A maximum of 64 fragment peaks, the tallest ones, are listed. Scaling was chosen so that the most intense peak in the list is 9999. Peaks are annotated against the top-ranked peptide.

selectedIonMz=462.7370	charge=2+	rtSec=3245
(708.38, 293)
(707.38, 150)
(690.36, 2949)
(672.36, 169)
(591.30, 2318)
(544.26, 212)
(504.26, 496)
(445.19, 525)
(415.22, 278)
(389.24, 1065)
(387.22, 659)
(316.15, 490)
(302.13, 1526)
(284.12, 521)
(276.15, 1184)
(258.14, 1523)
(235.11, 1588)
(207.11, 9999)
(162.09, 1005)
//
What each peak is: {"y2": 276.15, "y3": 389.24, "y4": 504.26, "y5": 591.30, "y6": 690.36, "b2": 235.11, "y2-H2O": 258.14, "y6-H2O": 672.36, "a2": 207.11, "internal-VSD-H2O": 284.12, "internal-VSD": 302.13, "internal-SDI": 316.15, "internal-VSDI": 415.22, "internal-SDIE": 445.19}
Top candidate: SFVSDIEK
Chance of being right: 99%
Mods: none | Theoretical neutral mass: 923.4600 Da | Mass error: -0.6 ppm | Intensity explained: 91% | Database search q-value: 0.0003 | Protein: Type-4 ice-structuring protein LS-12 (AFP4, B9EPP5) | Species: Salmo salar

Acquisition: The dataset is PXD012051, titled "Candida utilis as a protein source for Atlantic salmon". The analysed material came from Salmo salar. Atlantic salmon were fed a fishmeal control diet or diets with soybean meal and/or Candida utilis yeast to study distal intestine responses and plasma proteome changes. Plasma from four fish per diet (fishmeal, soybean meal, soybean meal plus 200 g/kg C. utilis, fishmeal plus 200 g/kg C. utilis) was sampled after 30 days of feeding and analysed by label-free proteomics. The sample: material: blood plasma. Digestion of the proteins employed trypsin. Data acquired on Q Exactive.